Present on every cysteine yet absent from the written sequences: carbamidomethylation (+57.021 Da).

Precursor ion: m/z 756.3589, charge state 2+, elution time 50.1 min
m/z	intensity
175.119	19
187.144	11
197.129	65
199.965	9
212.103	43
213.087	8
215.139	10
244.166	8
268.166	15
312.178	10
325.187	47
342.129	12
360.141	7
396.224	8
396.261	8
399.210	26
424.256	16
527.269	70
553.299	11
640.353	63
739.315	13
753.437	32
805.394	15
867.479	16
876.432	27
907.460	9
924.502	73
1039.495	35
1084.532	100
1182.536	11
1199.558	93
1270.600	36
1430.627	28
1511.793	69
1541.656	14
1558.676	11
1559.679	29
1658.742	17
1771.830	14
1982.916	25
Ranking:
- ETEIYASLEAEEK | 0.90
Modified residues: none
Observed mass: 1510.703 Da
Fragment assignments: b2-H2O = 213.087; b3-H2O = 342.129; b3 = 360.141; y7 = 805.394; y8 = 876.432; y9 = 1039.495
Probably co-isolated: LTAPNLVECANCGNLIQSHR [z=3] - y1 = 175.119; b2 = 215.139; y2 = 312.178; y3 = 399.210; y4 = 527.269; y5 = 640.353; y6 = 753.437; y7 = 867.479; y8 = 924.502; y9 = 1084.532; y13 = 1558.676

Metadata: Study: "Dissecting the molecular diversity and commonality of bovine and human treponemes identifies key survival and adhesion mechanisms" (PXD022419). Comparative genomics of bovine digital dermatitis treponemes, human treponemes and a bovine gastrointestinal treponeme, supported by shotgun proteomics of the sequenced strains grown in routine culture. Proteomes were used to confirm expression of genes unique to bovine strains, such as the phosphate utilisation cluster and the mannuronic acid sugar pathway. Digestion was done with trypsin. Note that the instrument was Q Exactive.